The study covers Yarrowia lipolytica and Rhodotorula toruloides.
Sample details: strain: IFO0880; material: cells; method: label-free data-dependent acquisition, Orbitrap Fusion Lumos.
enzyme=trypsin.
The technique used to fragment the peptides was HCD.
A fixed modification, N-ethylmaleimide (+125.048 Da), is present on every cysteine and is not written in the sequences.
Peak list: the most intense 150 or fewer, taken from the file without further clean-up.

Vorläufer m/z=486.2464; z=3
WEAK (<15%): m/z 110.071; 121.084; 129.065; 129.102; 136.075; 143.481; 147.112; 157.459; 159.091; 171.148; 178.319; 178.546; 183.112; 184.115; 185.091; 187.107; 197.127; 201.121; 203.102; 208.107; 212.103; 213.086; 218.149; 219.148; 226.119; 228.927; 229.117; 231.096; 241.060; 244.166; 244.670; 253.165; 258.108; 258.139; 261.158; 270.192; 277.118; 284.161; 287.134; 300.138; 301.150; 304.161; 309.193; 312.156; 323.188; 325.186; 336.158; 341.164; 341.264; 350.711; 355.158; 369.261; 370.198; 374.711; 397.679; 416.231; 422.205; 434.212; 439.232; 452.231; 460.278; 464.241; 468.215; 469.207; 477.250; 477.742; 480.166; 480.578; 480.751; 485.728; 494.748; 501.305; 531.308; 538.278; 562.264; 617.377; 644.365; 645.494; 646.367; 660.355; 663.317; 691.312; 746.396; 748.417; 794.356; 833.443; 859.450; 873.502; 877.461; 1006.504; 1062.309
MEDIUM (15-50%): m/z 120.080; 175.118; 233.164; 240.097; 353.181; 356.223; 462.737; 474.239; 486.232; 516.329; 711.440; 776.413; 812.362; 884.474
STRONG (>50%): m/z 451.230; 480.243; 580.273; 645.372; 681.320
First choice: LRVFEMTEFER (99%)
Formula: C65H101N17O19S
Error: -0.5 ppm
Share of listed intensity explained: 54%
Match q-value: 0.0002
Precursor neutral mass: 1455.717 Da
Assignments: 120.080 imm F, 121.084 imm F iso1, 175.118 y1, 203.102 internal TE-CO, 213.086 internal TE-H2O, 226.119 y3 2+, 231.096 internal TE, 253.165 b2-NH3, 270.192 b2, 277.118 internal FE, 287.134 y2-NH3, 304.161 y2, 323.188 b5 2+, 341.164 y5 2+, 341.264 a3, 369.261 b3, 397.679 y6-H2O 2+, 439.232 b7 2+, 451.230 y3, 452.231 y3 iso1, 480.243 parent-H2O 3+, 480.578 parent-H2O 3+ iso1, 494.748 b8-H2O 2+, 516.329 b4, 562.264 y4-H2O, 580.273 y4, 617.377 a5, 645.372 b5, 663.317 y5-H2O, 681.320 y5, 748.417 a6, 776.413 b6, 794.356 y6-H2O, 812.362 y6, 859.450 b7-H2O, 877.461 b7, 1006.504 b8